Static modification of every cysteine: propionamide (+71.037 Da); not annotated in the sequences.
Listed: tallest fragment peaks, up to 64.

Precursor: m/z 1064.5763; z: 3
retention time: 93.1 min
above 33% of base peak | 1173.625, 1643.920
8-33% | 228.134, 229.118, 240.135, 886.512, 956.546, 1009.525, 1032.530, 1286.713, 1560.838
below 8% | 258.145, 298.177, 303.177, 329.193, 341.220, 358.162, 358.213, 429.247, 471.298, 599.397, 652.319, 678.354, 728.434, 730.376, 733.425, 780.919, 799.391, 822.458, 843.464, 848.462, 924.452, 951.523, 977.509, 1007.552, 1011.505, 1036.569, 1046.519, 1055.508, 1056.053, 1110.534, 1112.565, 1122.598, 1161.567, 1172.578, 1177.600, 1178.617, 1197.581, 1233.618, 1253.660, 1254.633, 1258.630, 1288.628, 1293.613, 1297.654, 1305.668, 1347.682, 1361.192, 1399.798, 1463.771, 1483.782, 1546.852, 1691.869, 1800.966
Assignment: INLLQQQIQVQGHMPPLMIPIFPHDQR
Reliability: 99%
Other possibilities: nothing close
Modified residues: none | Formula: C144H231N41O37S2 | Error: +5.5 ppm | Bond coverage: 13 of 26 | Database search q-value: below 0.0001 | Organism: Homo sapiens | Precursor neutral mass: 3190.707 Da | Order not fixed by the main ion series: I1-N2, L4-Q5, I8-H13, P16-L17, P20-I21, P23-D25, Q26-R27
Peak identities:
y2: 303.177
y5: 652.319
y6: 799.391
y8: 1009.525
y9: 1122.598
y10: 1253.660
y12: 1463.771
y13: 1560.838
y13++: 780.919
y14: 1691.869
y20++: 1177.600
y22++: 1305.668
b2: 228.134
b3: 341.220
y19-NH3++: 1112.565
y23-NH3++: 1361.192
b13-NH3: 1483.782

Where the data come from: Derived from Homo sapiens. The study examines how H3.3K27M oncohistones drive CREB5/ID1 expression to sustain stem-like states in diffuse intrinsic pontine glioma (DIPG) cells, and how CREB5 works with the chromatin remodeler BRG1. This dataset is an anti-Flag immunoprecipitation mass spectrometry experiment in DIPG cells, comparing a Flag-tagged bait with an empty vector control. Proteolytic enzyme: trypsin. Fragmentation: HCD; instrument: Q Exactive HF.